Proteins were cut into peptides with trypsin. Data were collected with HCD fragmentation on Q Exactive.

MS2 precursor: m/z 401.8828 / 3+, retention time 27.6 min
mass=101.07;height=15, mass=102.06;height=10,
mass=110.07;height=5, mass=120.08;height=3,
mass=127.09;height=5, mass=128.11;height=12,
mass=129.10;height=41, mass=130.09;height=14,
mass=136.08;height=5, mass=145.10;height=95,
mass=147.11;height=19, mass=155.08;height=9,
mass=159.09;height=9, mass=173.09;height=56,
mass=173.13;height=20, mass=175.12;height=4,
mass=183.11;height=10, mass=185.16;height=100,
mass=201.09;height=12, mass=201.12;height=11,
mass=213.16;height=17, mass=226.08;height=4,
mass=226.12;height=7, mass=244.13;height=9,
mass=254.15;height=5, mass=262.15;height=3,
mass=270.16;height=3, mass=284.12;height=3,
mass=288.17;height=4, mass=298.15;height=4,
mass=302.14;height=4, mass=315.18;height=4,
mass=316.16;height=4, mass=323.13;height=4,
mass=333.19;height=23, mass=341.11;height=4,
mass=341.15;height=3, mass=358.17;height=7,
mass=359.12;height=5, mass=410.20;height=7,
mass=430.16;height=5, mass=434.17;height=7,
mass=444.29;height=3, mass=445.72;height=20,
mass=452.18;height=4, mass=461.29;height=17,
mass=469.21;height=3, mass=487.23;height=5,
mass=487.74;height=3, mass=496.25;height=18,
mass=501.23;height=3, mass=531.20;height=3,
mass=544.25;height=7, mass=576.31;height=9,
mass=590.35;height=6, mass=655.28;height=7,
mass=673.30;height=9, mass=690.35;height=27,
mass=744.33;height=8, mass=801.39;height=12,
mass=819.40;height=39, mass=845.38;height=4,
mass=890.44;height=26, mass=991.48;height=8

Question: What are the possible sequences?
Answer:
#1 IVTAENDKWK (prob. 99%)

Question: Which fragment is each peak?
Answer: 185.16 a2 | 145.10 int. TA-CO | 173.09 int. TA | 129.10 y1-H2O | 819.40 y6 | 690.35 y5 | 890.44 y7 | 333.19 y2 | 445.72 y7 2+ | 173.13 int. VT-CO | 147.11 y1 | 496.25 y8 2+ | 213.16 b2 | 461.29 y3 | 130.09 y1-NH3 | 201.09 int. AE | 801.39 y6-H2O | 201.12 int. VT | 102.06 immonium E | 183.11 int. VT-H2O | 244.13 int. DK | 576.31 y4 | 159.09 immonium W | 155.08 int. TA-H2O | 991.48 y8 | 544.25 int. NDKW | 358.17 int. NDK | 410.20 y6 2+ | 359.12 int. END | 430.16 int. AEND | 341.11 int. END-H2O | 302.14 int. TAE | 316.16 y2-NH3 | 315.18 y2-H2O | 284.12 int. TAE-H2O

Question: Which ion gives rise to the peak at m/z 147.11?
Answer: Ion: y1. m/z: 147.11. Corresponds to the last residue (K), charge 1+.

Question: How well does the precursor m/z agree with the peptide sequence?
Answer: Error in ppm: -2.5 (calculated m/z 401.8838).

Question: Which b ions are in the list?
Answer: b2.